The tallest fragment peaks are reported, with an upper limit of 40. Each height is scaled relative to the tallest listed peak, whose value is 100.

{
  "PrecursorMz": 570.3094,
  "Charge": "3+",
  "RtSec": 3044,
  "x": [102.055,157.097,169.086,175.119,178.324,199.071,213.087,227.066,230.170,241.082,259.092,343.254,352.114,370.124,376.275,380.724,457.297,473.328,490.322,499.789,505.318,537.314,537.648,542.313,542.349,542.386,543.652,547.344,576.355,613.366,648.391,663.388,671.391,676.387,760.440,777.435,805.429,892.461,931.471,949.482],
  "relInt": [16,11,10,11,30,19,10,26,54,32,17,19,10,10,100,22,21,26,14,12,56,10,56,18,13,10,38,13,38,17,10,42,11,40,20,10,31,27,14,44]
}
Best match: [TMT6plex]-LFGQ[Deamidated]ESGPSAEK[TMT6plex], almost certain
Molecular formula: C70[13C]8H123N15[15N]2O25
Theoretical neutral mass: 1707.9085 Da
Precursor mass error: -1.3 ppm
Cleavages seen: 11 of 11
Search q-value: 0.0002
From protein: FUN14 domain-containing protein 2 (Fundc2, Q9D6K8)
Protein positions: 31-42
Order taken from the database: none
Interpreted peaks:
y1+ 376.28
y2+ 505.32
y3+ 576.36
y4+ 663.39
y5+ 760.44
y5++ 380.72
b1+ 343.25
b2+ 490.32
b3+ 547.34
b4+ 676.39
b5+ 805.43
b6+ 892.46
b7+ 949.48
b7-H2O+ 931.47
a4+ 648.39
a5+ 777.44
internal-Q[Deamidated]E-H2O 241.08
internal-Q[Deamidated]E 259.09
imm(E) 102.06
intact tag 230.17

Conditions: Source organism: Mus musculus. Sample details: strain: C57BL/6J; material: quadriceps muscle; extract: TiO2 phosphopeptide enrichment (acetyl-lysine flow-through); sex: female; mixed groups: young, aged, aged + Corylin, pooled reference. Proteolysis was carried out with trypsin. Mass spectrometer used: Orbitrap Fusion Lumos.